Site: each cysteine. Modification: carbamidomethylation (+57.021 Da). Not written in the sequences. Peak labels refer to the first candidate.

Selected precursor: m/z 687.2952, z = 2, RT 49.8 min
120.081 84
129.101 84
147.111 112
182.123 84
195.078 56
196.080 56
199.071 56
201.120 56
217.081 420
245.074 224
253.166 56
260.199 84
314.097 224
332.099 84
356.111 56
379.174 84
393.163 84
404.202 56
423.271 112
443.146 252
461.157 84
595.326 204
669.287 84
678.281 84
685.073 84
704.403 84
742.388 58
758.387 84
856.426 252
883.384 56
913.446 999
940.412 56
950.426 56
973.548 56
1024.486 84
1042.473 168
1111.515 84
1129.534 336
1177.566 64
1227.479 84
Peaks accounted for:
y1+ +K: 147.111
y2+ +L: 260.199
y6+: 742.388
y8+ +GG: 856.426
y9+ +G: 913.446
y10+ +E: 1042.473
y11+ +S: 1129.534
b2+ +DE: 245.074
b4+ +SE: 461.157
b12+: 1227.479
y10-H2O+: 1024.486
y11-H2O+: 1111.515
b3-H2O+: 314.097
b4-H2O+: 443.146
a2+: 217.081
precursor-H2O++: 678.281
imm(F): 120.081
Leading candidate: DESEGGGFGDYLK (near certain, 99%)
PTMs: none | Molecular formula: C59H84N14O24 | Precursor mass error: -1.8 ppm | Bond coverage: 7 of 12 | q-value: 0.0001 | Order taken from the database: D1-E2, F8-Y11

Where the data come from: Conditions of this sample: organism: Hordeum vulgare; strain: Golden Promise; material: embryo; extract: phosphopeptide enrichment (HAMMOC, titania). Peptides were generated by digestion with trypsin. Instrument = TripleTOF 5600.